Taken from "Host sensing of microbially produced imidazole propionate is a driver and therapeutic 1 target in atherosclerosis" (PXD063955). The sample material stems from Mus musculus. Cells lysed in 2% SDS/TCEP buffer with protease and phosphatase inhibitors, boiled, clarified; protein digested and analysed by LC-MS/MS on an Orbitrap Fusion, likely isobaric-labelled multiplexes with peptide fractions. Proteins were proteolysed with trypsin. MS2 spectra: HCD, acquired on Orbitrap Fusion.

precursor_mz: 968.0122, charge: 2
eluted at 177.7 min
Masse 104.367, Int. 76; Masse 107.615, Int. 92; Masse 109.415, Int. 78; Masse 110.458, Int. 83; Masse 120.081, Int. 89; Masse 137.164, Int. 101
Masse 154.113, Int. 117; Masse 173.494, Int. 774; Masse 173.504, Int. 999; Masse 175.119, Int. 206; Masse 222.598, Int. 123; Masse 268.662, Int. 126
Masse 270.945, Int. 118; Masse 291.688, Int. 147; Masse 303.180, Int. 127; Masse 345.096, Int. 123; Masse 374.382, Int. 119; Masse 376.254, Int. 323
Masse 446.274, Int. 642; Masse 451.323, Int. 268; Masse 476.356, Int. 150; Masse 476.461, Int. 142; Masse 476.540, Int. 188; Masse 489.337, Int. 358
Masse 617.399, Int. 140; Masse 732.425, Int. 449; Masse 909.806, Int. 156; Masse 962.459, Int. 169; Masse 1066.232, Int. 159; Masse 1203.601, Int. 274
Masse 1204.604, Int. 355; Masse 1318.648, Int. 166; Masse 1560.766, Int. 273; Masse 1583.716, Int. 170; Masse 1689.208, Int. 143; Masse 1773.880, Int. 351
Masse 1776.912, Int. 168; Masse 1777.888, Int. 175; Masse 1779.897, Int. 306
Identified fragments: 446.274 (y(4)) | 732.425 (b(4)) | 489.337 (b(2)) | 1204.604 (y(12) M+1) | 376.254 (b(1)) | 1203.601 (y(12)) | 175.119 (y(1)) | 617.399 (b(3))
Potential peptides: {"(tmtpro)-ALQDLENAASGDATVR": "90%"}
Monoisotopic mass: 1934.0030 Da; Matched intensity: 30%; Backbone bonds with an ion: 6 of 15; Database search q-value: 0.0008; Taxon: Mus musculus; Measured neutral mass: 1934.010 Da; Stretches of unproven order: L5-D12, A13-V15